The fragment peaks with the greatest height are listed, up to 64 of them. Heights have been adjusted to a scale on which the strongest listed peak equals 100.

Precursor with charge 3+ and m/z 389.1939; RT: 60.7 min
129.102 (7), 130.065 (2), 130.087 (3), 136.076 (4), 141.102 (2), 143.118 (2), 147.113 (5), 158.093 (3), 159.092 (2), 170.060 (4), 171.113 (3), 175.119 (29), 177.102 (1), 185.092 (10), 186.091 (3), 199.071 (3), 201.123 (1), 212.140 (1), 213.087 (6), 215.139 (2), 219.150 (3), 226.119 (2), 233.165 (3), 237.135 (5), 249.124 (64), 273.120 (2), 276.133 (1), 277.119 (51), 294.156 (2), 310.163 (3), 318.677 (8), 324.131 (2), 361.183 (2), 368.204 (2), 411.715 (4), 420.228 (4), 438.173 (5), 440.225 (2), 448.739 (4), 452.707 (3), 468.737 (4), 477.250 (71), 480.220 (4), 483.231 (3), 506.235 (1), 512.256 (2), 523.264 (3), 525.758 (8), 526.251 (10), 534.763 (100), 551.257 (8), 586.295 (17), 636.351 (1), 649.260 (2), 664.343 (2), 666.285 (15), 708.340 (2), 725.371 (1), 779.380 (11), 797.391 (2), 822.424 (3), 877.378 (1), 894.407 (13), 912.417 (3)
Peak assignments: 175.12 [y1], 361.18 [y3], 586.30 [y5], 420.23 [y7 2+], 448.74 [y8 2+], 477.25 [y9 2+], 534.76 [y10 2+], 213.09 [b2], 158.09 [y1-NH3], 273.12 [y2-NH3], 725.37 [y6-NH3], 822.42 [y7-NH3], 411.72 [y7-NH3 2+], 440.23 [y8-NH3 2+], 468.74 [y9-NH3 2+], 525.76 [y10-H2O 2+], 526.25 [y10-NH3 2+], 185.09 [a2], 226.12 [PQ internal], 368.20 [GGPR internal]
Call: PDGGPRPQADR (99%)
Chemical formula: C47H76N18O17
Intensity explained: 52%
Bonds covered: 7 of 10
From protein: Mitochondrial antiviral-signaling protein (MAVS, Q7Z434)
Protein positions: 489-499
Protein's organism: Homo sapiens
Neutral mass: 1164.560 Da
Cleavage: one end was not made by the enzyme
Residues whose order the peaks leave open: P5-R6, P7-Q8, A9-D10

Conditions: The sample is from Homo sapiens. Recorded for this sample: strain: HEK293; material: immunoprecipitated MAVS protein gel band; genotype: MAVS overexpression (plasmid transfection); time: 24 h after transfection; extract: MAVS immunoprecipitation, in-gel trypsin digest. The sample was digested using trypsin. MS instrument: Orbitrap Exploris 480 | fragmentation: HCD.